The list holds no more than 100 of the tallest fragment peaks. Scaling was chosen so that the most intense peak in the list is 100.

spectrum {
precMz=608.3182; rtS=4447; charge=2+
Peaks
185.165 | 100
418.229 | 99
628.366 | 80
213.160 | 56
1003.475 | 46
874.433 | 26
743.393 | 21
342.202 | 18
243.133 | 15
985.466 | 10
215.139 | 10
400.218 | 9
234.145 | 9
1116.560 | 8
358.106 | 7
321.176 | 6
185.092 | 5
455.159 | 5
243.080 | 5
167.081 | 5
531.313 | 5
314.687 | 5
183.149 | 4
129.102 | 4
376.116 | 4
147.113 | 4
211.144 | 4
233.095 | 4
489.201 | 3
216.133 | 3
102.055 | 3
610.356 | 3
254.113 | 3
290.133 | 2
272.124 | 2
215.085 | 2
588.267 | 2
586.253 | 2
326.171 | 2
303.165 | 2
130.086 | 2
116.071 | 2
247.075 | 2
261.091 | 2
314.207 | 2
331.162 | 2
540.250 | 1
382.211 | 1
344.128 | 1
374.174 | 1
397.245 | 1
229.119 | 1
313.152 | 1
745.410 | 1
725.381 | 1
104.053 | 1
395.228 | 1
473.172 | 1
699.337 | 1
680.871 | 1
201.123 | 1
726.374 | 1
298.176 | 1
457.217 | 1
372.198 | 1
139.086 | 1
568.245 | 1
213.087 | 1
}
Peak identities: Imm-E 102.055 | Imm-M 104.053 | y1-H2O 129.102 | y1-NH3 130.086 | y1 147.113 | int(PS-H2O) 167.081 | int(PL-CO) 183.149 | int(PS) 185.092 | a2 185.165 | int(PL) 211.144 | int(DP) 213.087 | b2 213.160 | int(LE-CO) 215.139 | y2-H2O 216.133 | int(EM-CO) 233.095 | y2 234.145 | int(EM-H2O) 243.080 | int(LE) 243.133 | int(MD) 247.075 | int(PSS-H2O) 254.113 | int(EM) 261.091 | int(PSS) 272.124 | int(LPS) 298.176 | y3-H2O 303.165 | a3 314.207 | y6²⁺ 314.687 | y3 321.176 | int(DPL) 326.171 | b3 342.202 | int(MDP) 344.128 | int(EMD-H2O) 358.106 | y7²⁺ 372.198 | int(LEM) 374.174 | int(EMD) 376.116 | int(PLPS) 395.228 | y4-H2O 400.218 | y4 418.229 | int(EMDP) 473.172 | int(LEMD) 489.201 | y5 531.313 | b5 588.267 | y6-H2O 610.356 | y6 628.366 | y7-H2O 725.381 | y7 743.393 | y8 874.433 | y9-H2O 985.466 | y9 1003.475 | y10 1116.560
Putative peptide: VLEMDPLPSSK - almost certain
Formula: C53H90N12O18S
Calculated mass: 1214.6217 Da
Share of listed intensity explained: 95%
Bonds covered: 10 of 10
Stretches of unproven order: none

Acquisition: Sample organism: Homo sapiens. Sample details: method: Q Exactive, LC-MS/MS. Protein digestion was performed with trypsin. Fragmentation by HCD.